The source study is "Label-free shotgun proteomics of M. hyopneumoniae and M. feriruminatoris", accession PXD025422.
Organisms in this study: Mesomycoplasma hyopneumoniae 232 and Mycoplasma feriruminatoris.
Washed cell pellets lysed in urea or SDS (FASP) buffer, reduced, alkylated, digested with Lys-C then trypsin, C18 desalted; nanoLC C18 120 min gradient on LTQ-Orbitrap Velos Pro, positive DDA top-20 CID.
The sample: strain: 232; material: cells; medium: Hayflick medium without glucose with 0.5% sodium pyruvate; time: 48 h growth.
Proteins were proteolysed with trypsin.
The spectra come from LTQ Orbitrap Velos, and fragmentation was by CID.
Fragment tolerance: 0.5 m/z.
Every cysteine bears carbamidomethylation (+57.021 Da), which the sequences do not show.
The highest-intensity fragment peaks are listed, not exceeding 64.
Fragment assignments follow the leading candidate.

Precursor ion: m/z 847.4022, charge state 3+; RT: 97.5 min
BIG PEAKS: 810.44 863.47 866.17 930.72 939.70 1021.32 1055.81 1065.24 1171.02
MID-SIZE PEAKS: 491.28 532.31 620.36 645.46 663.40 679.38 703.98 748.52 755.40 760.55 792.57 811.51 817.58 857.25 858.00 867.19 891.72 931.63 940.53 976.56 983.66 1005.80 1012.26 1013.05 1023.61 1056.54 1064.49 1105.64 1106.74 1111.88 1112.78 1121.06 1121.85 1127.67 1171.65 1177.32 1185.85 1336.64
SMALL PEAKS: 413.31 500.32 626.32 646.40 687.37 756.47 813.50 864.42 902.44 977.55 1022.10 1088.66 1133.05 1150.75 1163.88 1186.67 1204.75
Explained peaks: y4 at 491.28; y5 +E at 620.36; y6 +Q at 748.52; y7 +D at 863.47; y8 +L at 976.56; y9 +E at 1105.64; y10 +V at 1204.75; y12++ +EW at 760.55; y13++ +N at 817.58; y14++ +P at 866.17; y15++ +F at 939.70; y16++ +Y at 1021.32; y17++ +S at 1064.49; y18++ +I at 1121.06; y19++ +E at 1185.85; b4 at 413.31; b5 +S at 500.32; b6 +Y at 663.40; b7 +F at 810.44; b10 +PNE at 1150.75; b11 +W at 1336.64; y15-H2O++ at 930.72; y16-H2O++ at 1012.26; b6-H2O at 645.46; b7-H2O at 792.57; b6-H2O M+1 at 646.40; b7 M+1 at 811.51; y7 M+1 at 864.42; y8 M+1 at 977.55; y9 M+1 at 1106.74
Candidate sequences:
1. AVEISYFPNEWVELDQENTEK (confidence 99%)
Mods: none | Formula: C114H166N26O40 | Calculated monoisotopic mass: 2539.1755 Da | Cleavages seen: 16 of 20 | Protein match: Probable transcriptional regulatory protein mhp472 (mhp472, Q9RGC3) | Protein positions: 198-218 | Precursor neutral mass: 2539.185 Da | Stretches of unproven order: A1-V2, N18-K21